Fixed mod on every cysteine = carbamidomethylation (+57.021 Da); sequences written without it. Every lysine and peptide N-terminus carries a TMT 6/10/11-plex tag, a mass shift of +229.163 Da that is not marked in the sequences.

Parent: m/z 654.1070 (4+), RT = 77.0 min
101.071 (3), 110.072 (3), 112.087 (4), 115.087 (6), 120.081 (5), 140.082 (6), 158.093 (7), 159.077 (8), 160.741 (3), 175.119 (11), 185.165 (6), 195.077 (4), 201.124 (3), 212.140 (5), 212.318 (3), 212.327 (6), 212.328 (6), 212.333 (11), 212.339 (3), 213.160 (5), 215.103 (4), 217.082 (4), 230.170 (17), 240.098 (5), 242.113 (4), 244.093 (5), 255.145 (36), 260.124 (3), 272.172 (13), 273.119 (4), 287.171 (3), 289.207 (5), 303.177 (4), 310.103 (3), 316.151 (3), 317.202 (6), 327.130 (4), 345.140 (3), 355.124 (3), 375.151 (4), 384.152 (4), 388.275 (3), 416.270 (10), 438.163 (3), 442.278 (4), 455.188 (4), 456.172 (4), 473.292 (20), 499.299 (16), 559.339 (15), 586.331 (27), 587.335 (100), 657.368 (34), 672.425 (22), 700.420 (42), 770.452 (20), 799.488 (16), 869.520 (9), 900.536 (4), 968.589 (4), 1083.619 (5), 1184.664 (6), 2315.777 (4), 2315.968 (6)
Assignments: 175.119 = y1, 272.172 = y2, 442.278 = y4, 499.299 = y5, 586.331 = y6, 657.368 = y7, 770.452 = y8, 869.520 = y9, 968.589 = y10, 1083.619 = y11, 1184.664 = y12, 317.202 = b1, 416.270 = b2, 473.292 = b3, 587.335 = b4, 700.420 = b5, 799.488 = b6, 900.536 = b7, 158.093 = y1-NH3, 255.145 = y2-NH3, 289.207 = a1, 388.275 = a2, 559.339 = a4, 672.425 = a5, 159.077 = internal TG, 185.165 = internal IV-CO, 201.124 = internal VT, 213.160 = internal IV, 215.103 = internal DV, 217.082 = internal TD, 242.113 = internal TGT-H2O, 244.093 = internal DQ, 260.124 = internal TGT, 273.119 = internal ASGG, 316.151 = internal TDV, 327.130 = internal TDQ-H2O, 345.140 = internal TDQ, 375.151 = internal TGTD, 101.071 = Q immonium, 112.087 = R-NH3 immonium, 230.170 = whole tag
Shortlist:
1. SVGNIVTGTDQQTDVVIASGGLPR: 99%
Modifications: only the fixed ones | Molecular formula: C108[13C]4H190N31[15N]O39 | Monoisotopic mass: 2612.3972 Da | Error: +0.6 ppm | Bonds covered: 18 of 23 | Protein: Importin subunit alpha (Pen, P52295) | Location: 305-328 | Species: Drosophila melanogaster | Residues the ladder does not order: G8-Q12, G21-L22

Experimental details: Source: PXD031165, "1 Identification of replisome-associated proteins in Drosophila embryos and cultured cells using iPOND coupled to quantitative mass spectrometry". The sample derives from Drosophila melanogaster. Conditions of this sample: material: whole embryos; time: 3-5 h after egg laying (post-MZT); extract: iPOND streptavidin pull-down of EdU-labelled nascent chromatin; multiplexed conditions: EdU pulse and thymidine chase replicates. The digest was prepared with trypsin. Peptide fragmentation: HCD.